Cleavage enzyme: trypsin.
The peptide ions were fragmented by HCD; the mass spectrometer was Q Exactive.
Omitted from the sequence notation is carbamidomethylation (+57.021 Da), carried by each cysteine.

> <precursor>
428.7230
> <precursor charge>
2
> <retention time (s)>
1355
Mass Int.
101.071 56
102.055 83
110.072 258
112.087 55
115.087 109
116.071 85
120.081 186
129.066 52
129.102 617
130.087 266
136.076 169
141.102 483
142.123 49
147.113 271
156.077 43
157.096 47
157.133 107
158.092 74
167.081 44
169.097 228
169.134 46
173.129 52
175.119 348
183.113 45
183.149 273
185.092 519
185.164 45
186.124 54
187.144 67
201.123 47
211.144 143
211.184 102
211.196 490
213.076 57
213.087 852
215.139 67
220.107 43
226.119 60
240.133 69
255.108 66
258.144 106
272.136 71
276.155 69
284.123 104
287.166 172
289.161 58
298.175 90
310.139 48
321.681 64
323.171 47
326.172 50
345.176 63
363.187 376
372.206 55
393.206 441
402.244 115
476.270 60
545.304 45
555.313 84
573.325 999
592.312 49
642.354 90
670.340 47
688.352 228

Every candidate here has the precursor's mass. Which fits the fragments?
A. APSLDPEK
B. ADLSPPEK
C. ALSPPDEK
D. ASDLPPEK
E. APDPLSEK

Best fit: E
Matched b and y ions stand at 5 for A, 3 for B, 3 for C, 3 for D and 10 for E.

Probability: 99%
Ion assignments: 147.11 [y1]; 276.16 [y2]; 363.19 [y3]; 476.27 [y4]; 573.33 [y5]; 287.17 [y5^2+]; 688.35 [y6]; 393.21 [y7^2+]; 169.10 [b2]; 284.12 [b3]; 129.10 [y1-18]; 130.09 [y1-17]; 258.14 [y2-18]; 345.18 [y3-18]; 555.31 [y5-18]; 670.34 [y6-18]; 141.10 [a2]; 298.18 [int PLS]; 310.14 [int PDP]; 326.17 [int DPL]; 102.06 [imm E]